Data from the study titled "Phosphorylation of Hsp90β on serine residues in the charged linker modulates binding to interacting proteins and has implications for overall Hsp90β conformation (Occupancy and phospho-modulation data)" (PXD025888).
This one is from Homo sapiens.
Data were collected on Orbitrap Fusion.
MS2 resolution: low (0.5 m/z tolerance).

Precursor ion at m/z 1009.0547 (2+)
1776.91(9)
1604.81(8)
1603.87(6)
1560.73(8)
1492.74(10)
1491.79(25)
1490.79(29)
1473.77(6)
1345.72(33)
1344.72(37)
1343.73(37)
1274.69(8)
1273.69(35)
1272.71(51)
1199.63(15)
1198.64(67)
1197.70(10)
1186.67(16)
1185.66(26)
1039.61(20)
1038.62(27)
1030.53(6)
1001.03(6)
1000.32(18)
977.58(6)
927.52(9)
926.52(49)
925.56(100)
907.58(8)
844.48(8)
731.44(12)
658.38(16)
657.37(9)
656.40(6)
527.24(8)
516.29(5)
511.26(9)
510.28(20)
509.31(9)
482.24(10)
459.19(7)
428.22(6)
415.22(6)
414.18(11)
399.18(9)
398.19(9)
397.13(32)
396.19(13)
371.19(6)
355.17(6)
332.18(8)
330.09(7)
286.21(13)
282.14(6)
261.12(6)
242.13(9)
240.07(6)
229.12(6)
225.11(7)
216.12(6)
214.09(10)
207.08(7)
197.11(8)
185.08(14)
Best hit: QLGDLFASFLPGISTALTR(+10.01)
ID confidence: 99%
Calculated monoisotopic mass: 2016.0919 Da | Error: +1.4 ppm | Backbone bonds with an ion: 11 of 18 | Protein: TELO2-interacting protein 1 homolog (TTI1, O43156) | Residues: 201-219 | Organism: Homo sapiens | Order not fixed by the main ion series: Q1-L2, G3-D4, P11-I13, S14-L17
Fragment annotation:
y1 185.08
a2 214.09
b2-NH3 225.11
b2 242.13
b3-NH3 282.14
y2 286.21
b4-H2O 396.19
b4-NH3 397.13
b4-NH3+i 398.19
b4 414.18
b5-H2O 509.31
b5-NH3 510.28
b5-NH3+i 511.26
b5 527.24
b6-H2O 656.40
b6-NH3 657.37
y6 658.38
y9-H2O 907.58
y9 925.56
y9+i 926.52
precursor-H2O^2 1000.32
y10 1038.62
y10+i 1039.61
y11 1185.66
y11+i 1186.67
y12 1272.71
y12+i 1273.69
y13 1343.73
y13+i 1344.72
y14-NH3 1473.77
y14 1490.79
y14+i 1491.79
y15 1603.87
y15+i 1604.81